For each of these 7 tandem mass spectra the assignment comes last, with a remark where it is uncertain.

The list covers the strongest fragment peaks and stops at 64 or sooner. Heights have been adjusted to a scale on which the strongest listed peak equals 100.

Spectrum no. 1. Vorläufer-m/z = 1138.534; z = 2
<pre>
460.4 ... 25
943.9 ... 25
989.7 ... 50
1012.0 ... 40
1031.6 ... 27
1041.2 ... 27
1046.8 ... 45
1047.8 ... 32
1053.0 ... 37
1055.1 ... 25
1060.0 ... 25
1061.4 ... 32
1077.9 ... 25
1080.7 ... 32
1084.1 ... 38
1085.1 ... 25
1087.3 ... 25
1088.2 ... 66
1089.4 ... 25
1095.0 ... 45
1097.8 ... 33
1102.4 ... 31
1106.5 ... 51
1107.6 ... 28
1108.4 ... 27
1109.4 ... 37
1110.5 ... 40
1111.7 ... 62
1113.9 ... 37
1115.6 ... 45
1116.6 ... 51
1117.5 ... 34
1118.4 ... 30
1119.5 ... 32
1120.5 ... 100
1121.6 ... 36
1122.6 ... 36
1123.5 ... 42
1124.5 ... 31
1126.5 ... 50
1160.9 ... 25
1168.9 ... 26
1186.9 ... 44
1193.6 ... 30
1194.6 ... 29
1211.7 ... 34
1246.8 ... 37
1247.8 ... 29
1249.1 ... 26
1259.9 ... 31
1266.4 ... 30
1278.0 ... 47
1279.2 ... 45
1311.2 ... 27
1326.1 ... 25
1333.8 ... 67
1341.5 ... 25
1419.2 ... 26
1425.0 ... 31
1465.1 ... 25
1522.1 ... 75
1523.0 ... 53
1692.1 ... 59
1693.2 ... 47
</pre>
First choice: M[Oxidation]SSYVGLGMSSLSDDGLVGVER at M+1
Confidence: good
Alternatives: -
Explained intensity: 24% | Taxon: Selaginella moellendorffii | Measured neutral mass: 2275.053 Da (M+1 peak)
Peak annotations: y4 460.4 | y10 1046.8 | y12 1246.8 | y13 1333.8 | y14 1465.1 | y15 1522.1 | y17 1692.1 | b11 1116.6 | y10 13C 1047.8 | b11 13C 1117.5 | y12 13C 1247.8 | y15 13C 1523.0 | y17 13C 1693.2

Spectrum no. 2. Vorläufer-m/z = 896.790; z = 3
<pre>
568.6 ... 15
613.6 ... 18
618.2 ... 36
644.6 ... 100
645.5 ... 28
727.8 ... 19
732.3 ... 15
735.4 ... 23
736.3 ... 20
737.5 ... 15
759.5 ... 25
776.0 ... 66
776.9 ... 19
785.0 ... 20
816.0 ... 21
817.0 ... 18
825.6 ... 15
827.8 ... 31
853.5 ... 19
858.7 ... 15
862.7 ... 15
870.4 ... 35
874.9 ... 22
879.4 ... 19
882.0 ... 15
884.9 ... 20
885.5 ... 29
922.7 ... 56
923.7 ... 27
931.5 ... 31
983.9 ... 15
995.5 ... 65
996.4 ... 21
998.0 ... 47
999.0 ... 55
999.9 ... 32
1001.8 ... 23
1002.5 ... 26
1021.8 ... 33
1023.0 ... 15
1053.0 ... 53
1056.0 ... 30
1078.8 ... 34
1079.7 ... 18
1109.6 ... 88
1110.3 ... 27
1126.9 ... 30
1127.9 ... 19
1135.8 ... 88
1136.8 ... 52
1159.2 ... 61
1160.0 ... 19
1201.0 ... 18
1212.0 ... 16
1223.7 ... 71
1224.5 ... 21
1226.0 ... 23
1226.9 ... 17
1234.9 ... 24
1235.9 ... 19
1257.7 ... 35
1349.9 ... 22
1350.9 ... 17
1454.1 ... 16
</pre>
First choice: NQEVLDKLDAVLDVGGVYDPEKDR at M+1
Confidence: good
Alternatives: -
Explained intensity: 49% | Measured neutral mass: 2687.348 Da (M+1 peak)
Peak annotations: y5 644.6 | y6 759.5 | y7 922.7 | y8 1021.8 | y9 1078.8 | y10 1135.8 | y10²⁺ 568.6 | y11 1234.9 | y11²⁺ 618.2 | y12 1349.9 | y13²⁺ 732.3 | y17²⁺ 931.5 | y18²⁺ 995.5 | y19²⁺ 1053.0 | b7 827.8 | b10 1126.9 | b11 1226.0 | b11²⁺ 613.6 | b13 1454.1 | b13²⁺ 727.8 | y16²⁺ or b17-H2O²⁺ 874.9 | y5 13C 645.5 | y7 13C 923.7 | y9 13C 1079.7 | b10 13C 1127.9 | y10 13C 1136.8 | b11 13C 1226.9 | y11 13C 1235.9 | y12 13C 1350.9

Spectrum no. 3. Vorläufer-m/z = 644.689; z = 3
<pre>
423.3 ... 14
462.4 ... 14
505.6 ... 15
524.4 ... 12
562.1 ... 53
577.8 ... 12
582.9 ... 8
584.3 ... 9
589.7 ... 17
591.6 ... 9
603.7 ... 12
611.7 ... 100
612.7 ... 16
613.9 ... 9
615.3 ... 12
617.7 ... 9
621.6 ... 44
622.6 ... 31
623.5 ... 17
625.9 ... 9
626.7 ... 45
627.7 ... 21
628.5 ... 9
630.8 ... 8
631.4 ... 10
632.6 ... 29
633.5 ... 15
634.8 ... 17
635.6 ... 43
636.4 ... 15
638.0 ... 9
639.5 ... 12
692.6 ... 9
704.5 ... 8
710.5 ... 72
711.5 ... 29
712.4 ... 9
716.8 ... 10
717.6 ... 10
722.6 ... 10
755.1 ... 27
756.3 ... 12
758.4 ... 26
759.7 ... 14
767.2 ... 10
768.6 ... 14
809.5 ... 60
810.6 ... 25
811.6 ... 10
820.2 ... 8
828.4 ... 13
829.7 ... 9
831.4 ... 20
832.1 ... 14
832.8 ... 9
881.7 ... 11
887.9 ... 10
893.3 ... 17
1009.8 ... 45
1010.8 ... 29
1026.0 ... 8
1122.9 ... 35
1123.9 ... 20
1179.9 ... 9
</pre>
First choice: LGDLAGLQIGALVADTFEK at M+1
Confidence: firm
Alternatives: -
Explained intensity: 48% | Taxon: Selaginella moellendorffii | Measured neutral mass: 1931.045 Da (M+1 peak)
Peak annotations: y3 423.3 | y4 524.4 | y5 639.5 | y6 710.5 | y7 809.5 | y15²⁺ 767.2 | b8 768.6 | b9 881.7 | b11 1009.8 | b11²⁺ 505.6 | b12 1122.9 | b12²⁺ 562.1 | b13²⁺ 611.7 | b15²⁺ 704.5 | b16²⁺ 755.1 | b18²⁺ 893.3 | y6 13C 711.5 | y7 13C 810.6 | b11 13C 1010.8 | b12 13C 1123.9

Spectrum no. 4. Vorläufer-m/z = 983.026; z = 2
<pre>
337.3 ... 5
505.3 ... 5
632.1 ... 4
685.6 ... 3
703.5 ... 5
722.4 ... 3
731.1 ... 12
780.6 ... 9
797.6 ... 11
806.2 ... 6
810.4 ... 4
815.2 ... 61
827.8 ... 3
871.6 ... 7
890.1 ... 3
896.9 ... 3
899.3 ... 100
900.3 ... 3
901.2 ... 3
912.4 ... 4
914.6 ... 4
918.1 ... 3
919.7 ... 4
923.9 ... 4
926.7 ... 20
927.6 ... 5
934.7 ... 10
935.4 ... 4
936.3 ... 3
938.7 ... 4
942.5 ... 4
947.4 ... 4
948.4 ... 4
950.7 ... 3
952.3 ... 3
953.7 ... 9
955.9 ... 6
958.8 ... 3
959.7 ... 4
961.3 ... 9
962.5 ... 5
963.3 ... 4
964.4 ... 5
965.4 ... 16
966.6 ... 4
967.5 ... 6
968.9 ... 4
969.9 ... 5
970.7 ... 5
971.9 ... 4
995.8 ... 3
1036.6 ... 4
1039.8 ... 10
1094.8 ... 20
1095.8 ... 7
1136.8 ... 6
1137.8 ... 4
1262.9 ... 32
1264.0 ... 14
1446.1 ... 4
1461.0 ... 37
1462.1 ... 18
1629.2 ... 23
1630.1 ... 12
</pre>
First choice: PAPAPAPTPAPAPPVISEER
Confidence: firm
Alternatives: -
Explained intensity: 69% | Taxon: Selaginella moellendorffii | Measured neutral mass: 1964.037 Da
Peak annotations: y8 926.7 | y10 1094.8 | y12 1262.9 | y12²⁺ 632.1 | y14 1461.0 | y14²⁺ 731.1 | y16 1629.2 | y16²⁺ 815.2 | y18²⁺ 899.3 | y19²⁺ 934.7 | b4 337.3 | b8 703.5 | b10 871.6 | b12 1039.8 | b13 1136.8 | b16 1446.1 | b8-H2O 685.6 | b11-H2O 950.7 | y8 13C 927.6 | y10 13C 1095.8 | b13 13C 1137.8 | y12 13C 1264.0 | y14 13C 1462.1 | y16 13C 1630.1

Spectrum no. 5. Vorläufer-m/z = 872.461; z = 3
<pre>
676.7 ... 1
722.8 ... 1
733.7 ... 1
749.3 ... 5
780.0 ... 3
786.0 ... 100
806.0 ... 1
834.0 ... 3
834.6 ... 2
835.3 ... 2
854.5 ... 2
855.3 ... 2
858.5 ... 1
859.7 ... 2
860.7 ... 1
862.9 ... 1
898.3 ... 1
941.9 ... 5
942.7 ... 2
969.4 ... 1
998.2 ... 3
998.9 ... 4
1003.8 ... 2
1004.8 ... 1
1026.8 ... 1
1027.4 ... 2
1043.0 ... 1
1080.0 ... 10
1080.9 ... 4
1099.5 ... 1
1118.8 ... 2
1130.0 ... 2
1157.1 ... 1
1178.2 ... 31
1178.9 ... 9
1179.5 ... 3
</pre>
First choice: FLPVYLSQGILQ[Deamidated]HDPFEVLDQR
Confidence: fair
Alternatives: FLPVYLSQ[Deamidated]GILQHDPFEVLDQR (speculative)
Measured neutral mass: 2614.361 Da
Peak annotations for the leading candidate: y17²⁺ 998.9 | y18²⁺ 1080.0 | y20²⁺ 1178.2 | y20³⁺ 786.0

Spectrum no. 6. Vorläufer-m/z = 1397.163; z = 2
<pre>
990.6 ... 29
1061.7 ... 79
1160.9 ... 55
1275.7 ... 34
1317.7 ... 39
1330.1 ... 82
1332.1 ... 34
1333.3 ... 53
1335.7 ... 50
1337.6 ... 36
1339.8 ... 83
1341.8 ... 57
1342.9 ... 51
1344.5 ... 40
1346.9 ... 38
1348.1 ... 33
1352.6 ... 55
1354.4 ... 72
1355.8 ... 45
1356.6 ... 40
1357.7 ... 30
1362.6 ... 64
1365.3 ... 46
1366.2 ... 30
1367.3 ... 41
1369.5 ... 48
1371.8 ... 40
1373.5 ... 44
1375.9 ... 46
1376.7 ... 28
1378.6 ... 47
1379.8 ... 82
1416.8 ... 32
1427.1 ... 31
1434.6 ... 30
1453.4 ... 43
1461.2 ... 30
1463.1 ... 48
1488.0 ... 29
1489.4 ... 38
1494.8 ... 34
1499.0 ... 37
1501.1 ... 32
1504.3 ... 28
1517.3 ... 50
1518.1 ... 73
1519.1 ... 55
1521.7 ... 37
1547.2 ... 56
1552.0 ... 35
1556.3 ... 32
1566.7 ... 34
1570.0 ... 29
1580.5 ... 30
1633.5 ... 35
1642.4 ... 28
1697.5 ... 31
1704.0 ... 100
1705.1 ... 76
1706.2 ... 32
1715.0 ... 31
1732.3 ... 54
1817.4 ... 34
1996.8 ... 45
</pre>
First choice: VGGVIGYDNTLWNGSVVAEEDEPM[Oxidation]PK at M+1
Confidence: tentative
Alternatives: -
Measured neutral mass: 2792.311 Da (M+1 peak)
Peak annotations: y8 990.6 | y9 1061.7 | y10 1160.9 | y12 1346.9 | y14 1518.1 | y15 1704.0 | b17 1732.3 | y12 13C 1348.1 | y14 13C 1519.1 | y15 13C 1705.1

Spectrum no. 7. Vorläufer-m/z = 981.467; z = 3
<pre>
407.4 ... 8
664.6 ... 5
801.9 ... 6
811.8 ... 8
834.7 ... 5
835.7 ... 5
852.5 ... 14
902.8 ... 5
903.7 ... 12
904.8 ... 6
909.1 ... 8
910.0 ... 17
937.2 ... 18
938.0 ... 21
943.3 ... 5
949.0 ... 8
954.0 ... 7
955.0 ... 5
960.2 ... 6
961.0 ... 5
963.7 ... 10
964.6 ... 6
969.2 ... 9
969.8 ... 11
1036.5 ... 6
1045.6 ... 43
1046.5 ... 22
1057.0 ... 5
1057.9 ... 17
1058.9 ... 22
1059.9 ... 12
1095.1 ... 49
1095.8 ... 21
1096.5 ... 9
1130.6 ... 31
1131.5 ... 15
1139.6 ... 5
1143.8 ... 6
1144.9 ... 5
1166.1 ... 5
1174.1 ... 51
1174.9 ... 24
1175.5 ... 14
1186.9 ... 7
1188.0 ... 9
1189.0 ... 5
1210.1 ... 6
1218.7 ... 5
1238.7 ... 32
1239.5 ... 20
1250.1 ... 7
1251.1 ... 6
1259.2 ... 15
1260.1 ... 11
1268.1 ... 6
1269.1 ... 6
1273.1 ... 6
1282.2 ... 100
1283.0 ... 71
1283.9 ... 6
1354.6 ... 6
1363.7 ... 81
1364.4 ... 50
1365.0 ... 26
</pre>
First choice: NTYSESAVESGLTTDKADM[Oxidation]IFASVPYK at M+2
Confidence: tentative
Alternatives: -
Measured neutral mass: 2941.379 Da (M+2 peak)
Peak annotations: y3 407.4 | y17²⁺ 937.2 | b22²⁺ 1174.9

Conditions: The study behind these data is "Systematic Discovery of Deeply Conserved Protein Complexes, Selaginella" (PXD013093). The material is from Selaginella moellendorffii. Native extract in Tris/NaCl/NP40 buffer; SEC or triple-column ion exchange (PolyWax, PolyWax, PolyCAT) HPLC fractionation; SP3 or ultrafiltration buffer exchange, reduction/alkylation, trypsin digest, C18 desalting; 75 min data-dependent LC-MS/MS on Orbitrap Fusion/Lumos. enzyme=trypsin. The instrument used was Orbitrap Fusion Lumos. Fragment tolerance: 0.5 m/z.